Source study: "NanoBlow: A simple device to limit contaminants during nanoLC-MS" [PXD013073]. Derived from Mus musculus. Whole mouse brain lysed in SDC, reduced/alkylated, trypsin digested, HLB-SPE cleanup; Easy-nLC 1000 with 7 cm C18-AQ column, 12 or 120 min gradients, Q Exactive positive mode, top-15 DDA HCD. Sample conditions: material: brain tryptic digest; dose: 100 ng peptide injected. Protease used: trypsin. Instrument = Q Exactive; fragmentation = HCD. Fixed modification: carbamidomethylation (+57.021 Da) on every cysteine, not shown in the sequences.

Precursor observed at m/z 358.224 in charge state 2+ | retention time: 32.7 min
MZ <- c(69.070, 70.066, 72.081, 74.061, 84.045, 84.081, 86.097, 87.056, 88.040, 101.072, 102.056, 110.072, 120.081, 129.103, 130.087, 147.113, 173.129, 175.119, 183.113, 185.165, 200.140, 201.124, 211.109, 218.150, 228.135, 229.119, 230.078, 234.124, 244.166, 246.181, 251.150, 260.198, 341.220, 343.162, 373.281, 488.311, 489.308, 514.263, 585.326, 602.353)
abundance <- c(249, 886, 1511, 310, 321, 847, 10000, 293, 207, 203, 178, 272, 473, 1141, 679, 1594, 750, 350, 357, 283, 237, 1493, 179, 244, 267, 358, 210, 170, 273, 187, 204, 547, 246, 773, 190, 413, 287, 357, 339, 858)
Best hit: LGGDLLK
Match confidence: 0.95
Chemical formula: C32H58N8O10
Calculated monoisotopic mass: 714.4276 Da
Matched intensity: 70%
From protein: BTB/POZ domain-containing protein 8 (Btbd8, D3YUB6)
Protein positions: 191-197
Protein's organism: Mus musculus
Measured neutral mass: 714.433 Da
Termini: one end was not made by the enzyme
Order taken from the database: none
Peaks accounted for: 86.10 = Imm-L/I | 147.11 = y1 | 201.12 = int DL-CO | 129.10 = y1-H2O | 602.35 = y6 | 84.08 = Imm-K-NH3 | 343.16 = b4 | 130.09 = y1-NH3 | 260.20 = y2 | 488.31 = y4 | 229.12 = int DL | 585.33 = y6-NH3 | 228.14 = b3 | 200.14 = a3 | 230.08 = int GGD | 88.04 = Imm-D | 373.28 = y3